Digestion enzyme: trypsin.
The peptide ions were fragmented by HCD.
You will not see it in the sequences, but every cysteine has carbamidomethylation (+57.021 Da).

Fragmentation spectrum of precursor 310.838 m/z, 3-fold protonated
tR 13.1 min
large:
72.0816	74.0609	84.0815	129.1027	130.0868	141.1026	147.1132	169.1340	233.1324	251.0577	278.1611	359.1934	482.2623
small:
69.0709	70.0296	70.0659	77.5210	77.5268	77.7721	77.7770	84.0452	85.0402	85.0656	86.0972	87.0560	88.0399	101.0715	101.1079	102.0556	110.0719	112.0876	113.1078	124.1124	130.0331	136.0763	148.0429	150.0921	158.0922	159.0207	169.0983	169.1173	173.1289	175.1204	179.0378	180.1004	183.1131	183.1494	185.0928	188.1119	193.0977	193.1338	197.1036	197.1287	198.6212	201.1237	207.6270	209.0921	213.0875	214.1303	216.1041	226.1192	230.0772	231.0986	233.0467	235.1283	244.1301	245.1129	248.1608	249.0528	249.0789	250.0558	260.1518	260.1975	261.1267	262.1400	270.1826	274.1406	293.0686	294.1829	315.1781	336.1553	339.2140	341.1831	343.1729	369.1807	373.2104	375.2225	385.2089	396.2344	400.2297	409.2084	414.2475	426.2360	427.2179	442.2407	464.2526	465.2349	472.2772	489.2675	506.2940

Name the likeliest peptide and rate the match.
GREVNDLK
Confidence: 0.99

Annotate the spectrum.
| m/z | ion |
|---|---|
| 72.0816 | imm. V |
| 74.0609 | y1²⁺ |
| 84.0452 | imm. E-H2O |
| 84.0815 | imm. K-NH3 |
| 86.0972 | imm. L/I |
| 87.0560 | imm. N |
| 88.0399 | imm. D |
| 101.1079 | imm. K |
| 102.0556 | imm. E |
| 112.0876 | imm. R-NH3 |
| 129.1027 | y1-H2O |
| 130.0868 | y1-NH3 |
| 147.1132 | y1 |
| 197.1036 | b2-NH3 |
| 214.1303 | b2 |
| 260.1975 | y2 |
| 315.1781 | a3 |
| 343.1729 | b3 |
| 359.1934 | y6²⁺ |
| 375.2225 | y3 |
| 414.2475 | a4 |
| 442.2407 | b4 |
| 489.2675 | y4 |

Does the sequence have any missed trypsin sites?
The chain stayed uncut after R2, which makes 1.

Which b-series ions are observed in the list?
b2, b3 and b4.